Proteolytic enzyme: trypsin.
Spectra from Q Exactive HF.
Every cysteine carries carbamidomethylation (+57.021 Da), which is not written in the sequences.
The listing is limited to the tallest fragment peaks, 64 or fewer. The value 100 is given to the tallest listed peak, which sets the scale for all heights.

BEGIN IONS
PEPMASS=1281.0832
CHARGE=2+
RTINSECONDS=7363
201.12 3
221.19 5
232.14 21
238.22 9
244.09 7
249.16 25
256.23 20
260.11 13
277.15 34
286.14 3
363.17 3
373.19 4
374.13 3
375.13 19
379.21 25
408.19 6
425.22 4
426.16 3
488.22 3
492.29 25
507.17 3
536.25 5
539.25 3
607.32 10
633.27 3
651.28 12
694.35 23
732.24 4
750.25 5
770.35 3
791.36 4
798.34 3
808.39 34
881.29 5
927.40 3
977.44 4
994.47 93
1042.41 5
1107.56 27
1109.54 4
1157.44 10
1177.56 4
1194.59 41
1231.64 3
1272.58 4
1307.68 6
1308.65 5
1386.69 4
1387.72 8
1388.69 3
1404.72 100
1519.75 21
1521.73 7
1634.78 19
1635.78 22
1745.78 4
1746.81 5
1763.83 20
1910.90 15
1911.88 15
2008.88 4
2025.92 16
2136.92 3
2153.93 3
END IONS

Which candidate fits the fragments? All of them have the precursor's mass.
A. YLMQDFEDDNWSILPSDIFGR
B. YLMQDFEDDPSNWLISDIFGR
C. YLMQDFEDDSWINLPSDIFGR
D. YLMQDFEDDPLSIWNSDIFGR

Answer: D
Matched b and y ions: 19 for A, 20 for B, 19 for C and 24 for D.

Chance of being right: 0.99
Explained peaks: 201.12 int LS, 232.14 y2, 244.09 int QD, 249.16 a2, 260.11 int MQ, 277.15 b2, 373.19 int LMQ, 375.13 int MQD, 379.21 y3, 408.19 b3, 488.22 int LMQD, 492.29 y4, 507.17 int DFED, 536.25 b4, 607.32 y5, 633.27 b5-H2O, 651.28 b5, 694.35 y6, 770.35 a6, 791.36 y7-NH3, 798.34 b6, 808.39 y7, 927.40 b7, 977.44 y8-NH3, 994.47 y8, 1042.41 b8, 1107.56 y9, 1157.44 b9, 1177.56 y10-NH3, 1194.59 y10, 1272.58 parent-NH3++, 1307.68 y11, 1386.69 y12-H2O, 1404.72 y12, 1519.75 y13, 1634.78 y14, 1635.78 y14 iso1, 1746.81 y15-NH3, 1763.83 y15, 1910.90 y16, 2008.88 y17-NH3, 2025.92 y17, 2136.92 y18-NH3